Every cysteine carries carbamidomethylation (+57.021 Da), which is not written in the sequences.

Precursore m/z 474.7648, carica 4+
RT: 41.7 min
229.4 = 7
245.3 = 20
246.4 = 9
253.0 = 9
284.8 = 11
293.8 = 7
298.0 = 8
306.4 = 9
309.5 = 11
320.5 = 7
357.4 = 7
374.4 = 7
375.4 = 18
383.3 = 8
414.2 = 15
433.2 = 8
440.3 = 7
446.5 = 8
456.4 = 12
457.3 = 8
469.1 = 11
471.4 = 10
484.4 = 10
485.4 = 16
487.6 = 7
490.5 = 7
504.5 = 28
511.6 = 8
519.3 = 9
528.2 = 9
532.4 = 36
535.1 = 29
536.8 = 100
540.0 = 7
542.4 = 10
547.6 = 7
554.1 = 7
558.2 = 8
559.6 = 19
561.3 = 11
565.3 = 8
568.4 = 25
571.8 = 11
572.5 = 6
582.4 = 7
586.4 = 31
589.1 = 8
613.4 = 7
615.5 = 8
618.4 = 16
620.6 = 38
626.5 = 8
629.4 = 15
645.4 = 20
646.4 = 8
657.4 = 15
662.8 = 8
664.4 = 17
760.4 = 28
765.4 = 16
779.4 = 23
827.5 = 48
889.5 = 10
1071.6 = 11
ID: SRLQTAPAPM[Oxidation]PDLKNIK
Confidence in the match: 0.99
Modified residues: oxidation on M10 | Molecular formula: C82H142N24O25S | Monoisotopic mass: 1895.0299 Da | Error: +0.1 ppm | Intensity explained: 39% | Bonds covered: 8 of 16 | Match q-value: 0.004 | Neutral mass: 1895.030 Da
Identified fragments:
b5++ 293.8
y3 374.4
y11+++ or y7++ 414.2
y13+++ 471.4
y4-H2O 484.4
b4 or y4-NH3 485.4
y9++ 536.8
b5-H2O 568.4
y10++ 571.8
b5 586.4
y5 615.5
y11++ 620.6
a6 629.4
b6 657.4
y7 827.5
y9 1071.6

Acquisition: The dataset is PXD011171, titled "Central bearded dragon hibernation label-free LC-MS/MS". Sample species: Pogona vitticeps. The protease here was trypsin. Spectra were acquired on Orbitrap Fusion Lumos. Fragments were measured at unit resolution, so match them within 0.5 m/z.